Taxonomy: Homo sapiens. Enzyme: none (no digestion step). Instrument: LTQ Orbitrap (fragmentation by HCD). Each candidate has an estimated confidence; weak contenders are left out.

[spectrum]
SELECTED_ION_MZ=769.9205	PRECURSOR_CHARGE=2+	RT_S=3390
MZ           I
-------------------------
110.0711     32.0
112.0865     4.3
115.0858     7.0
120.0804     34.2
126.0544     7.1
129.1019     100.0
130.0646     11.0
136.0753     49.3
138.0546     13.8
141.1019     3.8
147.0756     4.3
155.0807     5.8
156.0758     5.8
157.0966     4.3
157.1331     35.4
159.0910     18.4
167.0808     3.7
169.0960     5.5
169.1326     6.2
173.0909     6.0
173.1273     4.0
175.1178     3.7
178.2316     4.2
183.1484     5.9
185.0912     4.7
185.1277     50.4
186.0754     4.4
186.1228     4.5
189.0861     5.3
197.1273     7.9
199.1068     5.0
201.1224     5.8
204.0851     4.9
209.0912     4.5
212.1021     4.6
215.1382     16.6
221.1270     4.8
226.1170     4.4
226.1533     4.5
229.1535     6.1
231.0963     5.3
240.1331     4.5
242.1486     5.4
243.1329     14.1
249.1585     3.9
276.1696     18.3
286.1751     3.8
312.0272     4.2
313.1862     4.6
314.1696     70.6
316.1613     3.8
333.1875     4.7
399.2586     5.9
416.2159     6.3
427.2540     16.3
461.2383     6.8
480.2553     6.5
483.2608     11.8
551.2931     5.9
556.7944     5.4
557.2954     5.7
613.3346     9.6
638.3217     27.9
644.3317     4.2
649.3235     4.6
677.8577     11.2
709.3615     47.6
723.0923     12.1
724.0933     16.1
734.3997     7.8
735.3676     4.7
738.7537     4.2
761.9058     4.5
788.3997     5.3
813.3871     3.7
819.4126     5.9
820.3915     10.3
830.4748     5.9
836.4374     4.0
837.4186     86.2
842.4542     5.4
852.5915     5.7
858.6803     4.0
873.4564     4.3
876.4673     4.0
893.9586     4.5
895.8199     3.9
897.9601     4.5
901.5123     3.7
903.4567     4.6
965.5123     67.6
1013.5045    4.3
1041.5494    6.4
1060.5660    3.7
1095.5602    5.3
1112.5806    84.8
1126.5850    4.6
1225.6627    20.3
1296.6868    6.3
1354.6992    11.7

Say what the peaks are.
333.1875 -> y3, 480.2553 -> y4, 551.2931 -> y5, 638.3217 -> y6, 709.3615 -> y7, 837.4186 -> y8, 965.5123 -> y9, 483.2608 -> y9++, 1112.5806 -> y10, 556.7944 -> y10++, 1225.6627 -> y11, 613.3346 -> y11++, 1354.6992 -> y12, 677.8577 -> y12++, 734.3997 -> y13++, 185.1277 -> b2, 314.1696 -> b3, 427.2540 -> b4, 830.4748 -> b7, 901.5123 -> b8, 316.1613 -> y3-NH3, 819.4126 -> y8-H2O, 820.3915 -> y8-NH3, 1095.5602 -> y10-NH3, 157.1331 -> a2, 286.1751 -> a3, 399.2586 -> a4, 215.1382 -> internal LE-CO, 243.1329 -> internal LE, 276.1696 -> internal FK, 112.0865 -> imm(R-NH3), 120.0804 -> imm(F), 557.2954 -> y10++ 13C

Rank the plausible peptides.
ALEIFKQASAFSRA (prob. 99%)

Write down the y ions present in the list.
y3, y4, y5, y6, y7, y8, y9, y10, y11, y12 and y13.

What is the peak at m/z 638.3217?
The identity of the m/z 638.3217 peak is y6: the last 6 residues (SAFSRA), charge 1+.

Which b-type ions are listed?
b2, b3, b4, b7 and b8.